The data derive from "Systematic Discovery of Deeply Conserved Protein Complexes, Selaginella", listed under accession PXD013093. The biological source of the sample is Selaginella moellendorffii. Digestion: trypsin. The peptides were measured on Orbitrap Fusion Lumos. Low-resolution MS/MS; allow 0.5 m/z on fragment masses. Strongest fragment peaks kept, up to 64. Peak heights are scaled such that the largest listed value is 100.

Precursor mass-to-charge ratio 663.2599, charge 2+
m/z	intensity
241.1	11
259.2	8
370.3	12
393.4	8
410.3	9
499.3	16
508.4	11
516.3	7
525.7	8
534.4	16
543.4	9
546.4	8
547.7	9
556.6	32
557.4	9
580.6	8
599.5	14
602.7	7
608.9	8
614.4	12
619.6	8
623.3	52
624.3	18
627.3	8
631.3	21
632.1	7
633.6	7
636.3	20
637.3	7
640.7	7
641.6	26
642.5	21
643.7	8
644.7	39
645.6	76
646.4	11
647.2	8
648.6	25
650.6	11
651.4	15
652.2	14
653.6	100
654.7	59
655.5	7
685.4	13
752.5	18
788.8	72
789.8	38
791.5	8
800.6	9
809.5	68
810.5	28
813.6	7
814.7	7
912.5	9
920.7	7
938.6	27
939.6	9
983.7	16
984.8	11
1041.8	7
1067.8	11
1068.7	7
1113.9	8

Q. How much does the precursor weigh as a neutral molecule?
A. Computed: 1324.505 Da. Method: (m/z − 1.00728) × 2.

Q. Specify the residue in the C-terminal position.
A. Arginine, R.

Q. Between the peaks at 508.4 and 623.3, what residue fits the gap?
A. Peak-to-peak difference 114.9; matches aspartate (D), residue mass 115.0.

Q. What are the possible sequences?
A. EEEEGEDDFAR - 99%

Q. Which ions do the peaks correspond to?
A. 259.2 [b2+], 370.3 [b3-H2O+], 393.4 [y3+], 499.3 [b4-H2O+], 508.4 [y4+], 534.4 [y9++], 546.4 [a5+], 623.3 [y5+], 624.3 [y5+ isotope], 685.4 [b6-H2O+], 752.5 [y6+], 791.5 [y7-H2O+], 800.6 [b7-H2O+], 809.5 [y7+], 810.5 [y7+ isotope], 920.7 [y8-H2O+], 938.6 [y8+], 939.6 [y8+ isotope], 1067.8 [y9+], 1068.7 [y9+ isotope]

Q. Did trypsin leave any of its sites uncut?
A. None.

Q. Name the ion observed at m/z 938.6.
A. m/z 938.6 = y8+; the last 8 residues (EGEDDFAR), charge 1+.

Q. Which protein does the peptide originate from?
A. VHS domain-containing protein (SELMODRAFT_269934, D8TA87), residues 204 to 214.

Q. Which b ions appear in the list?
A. b2.